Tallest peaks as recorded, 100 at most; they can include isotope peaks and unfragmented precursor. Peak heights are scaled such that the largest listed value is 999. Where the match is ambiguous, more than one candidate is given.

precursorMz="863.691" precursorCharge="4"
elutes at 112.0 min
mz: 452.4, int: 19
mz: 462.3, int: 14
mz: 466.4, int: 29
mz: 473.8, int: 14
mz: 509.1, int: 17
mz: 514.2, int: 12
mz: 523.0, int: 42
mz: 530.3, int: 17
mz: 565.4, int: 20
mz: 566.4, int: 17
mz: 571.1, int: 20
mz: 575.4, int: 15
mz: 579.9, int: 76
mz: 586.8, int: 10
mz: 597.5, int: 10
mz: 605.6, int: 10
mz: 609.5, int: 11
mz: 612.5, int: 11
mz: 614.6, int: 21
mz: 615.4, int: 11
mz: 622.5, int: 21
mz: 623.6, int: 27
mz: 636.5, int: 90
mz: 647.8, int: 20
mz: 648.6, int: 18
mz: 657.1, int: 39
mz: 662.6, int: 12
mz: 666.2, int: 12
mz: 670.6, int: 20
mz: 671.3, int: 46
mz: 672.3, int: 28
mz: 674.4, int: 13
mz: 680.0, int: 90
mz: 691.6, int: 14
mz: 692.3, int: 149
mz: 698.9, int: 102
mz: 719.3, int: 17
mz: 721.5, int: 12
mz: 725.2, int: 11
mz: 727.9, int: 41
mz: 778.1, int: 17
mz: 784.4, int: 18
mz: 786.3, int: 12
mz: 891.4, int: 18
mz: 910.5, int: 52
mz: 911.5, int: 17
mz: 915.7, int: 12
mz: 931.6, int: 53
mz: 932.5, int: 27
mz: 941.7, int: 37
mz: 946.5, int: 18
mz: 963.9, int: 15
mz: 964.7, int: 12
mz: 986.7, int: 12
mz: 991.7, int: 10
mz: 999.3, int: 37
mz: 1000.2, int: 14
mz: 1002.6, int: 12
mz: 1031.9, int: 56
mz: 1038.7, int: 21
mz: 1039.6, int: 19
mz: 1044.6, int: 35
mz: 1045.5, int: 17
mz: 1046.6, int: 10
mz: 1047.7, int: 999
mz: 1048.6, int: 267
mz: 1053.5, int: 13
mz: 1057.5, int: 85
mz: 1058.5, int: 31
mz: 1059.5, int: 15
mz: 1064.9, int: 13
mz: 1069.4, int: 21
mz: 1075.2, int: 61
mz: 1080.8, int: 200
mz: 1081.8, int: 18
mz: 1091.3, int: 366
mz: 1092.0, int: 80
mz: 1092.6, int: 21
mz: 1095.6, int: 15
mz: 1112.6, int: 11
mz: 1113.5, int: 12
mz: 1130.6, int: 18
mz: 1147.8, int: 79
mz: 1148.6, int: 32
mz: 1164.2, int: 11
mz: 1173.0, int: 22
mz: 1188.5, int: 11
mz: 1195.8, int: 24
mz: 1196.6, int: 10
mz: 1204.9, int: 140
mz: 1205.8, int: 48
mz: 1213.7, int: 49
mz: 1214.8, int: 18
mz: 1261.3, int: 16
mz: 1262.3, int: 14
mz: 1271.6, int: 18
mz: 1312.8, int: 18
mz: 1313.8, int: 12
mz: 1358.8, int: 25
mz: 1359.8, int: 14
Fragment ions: y(19)^2 1047.7, y(20)^2 1091.3, y(29)^3 1080.8, y(22)^2 1204.9, y(19)^3 698.9, b(11)^2 636.5, b(12)^2 680.0, y(21)^2 1147.8, b(10)^2 579.9, b(8) 931.6, b(9)^2 523.0, y(17)^2 941.7, b(9) 1044.6, b(8)^2 466.4, b(12) 1358.8, b(9)+i 1045.5, b(12)+i 1359.8
Likeliest peptide: IVM(+15.99)SDRNVLNLSPDTTIEITQYQNDAATGKK
Assignment confidence: firm
Mods: oxidation on M3
Elemental formula: C146H243N41O53S
Matched intensity: 53%
Protein match: FecR protein domain-containing protein (B9G79_06095, A0A1Z3N6U7)
Residues: 66-96
Organism: Bdellovibrio bacteriovorus
Measured neutral mass: 3450.735 Da

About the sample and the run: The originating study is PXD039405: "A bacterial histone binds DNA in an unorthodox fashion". The sample: organism: Bdellovibrio bacteriovorus; material: cells; extract: sucrose gradient top fraction (soluble cytosolic proteins); method: LTQ Orbitrap Velos, CID, 120 min stepped gradient. Proteins were subjected to digestion with trypsin. MS2 fragmentation method: CID. Fragment tolerance: 0.5 m/z.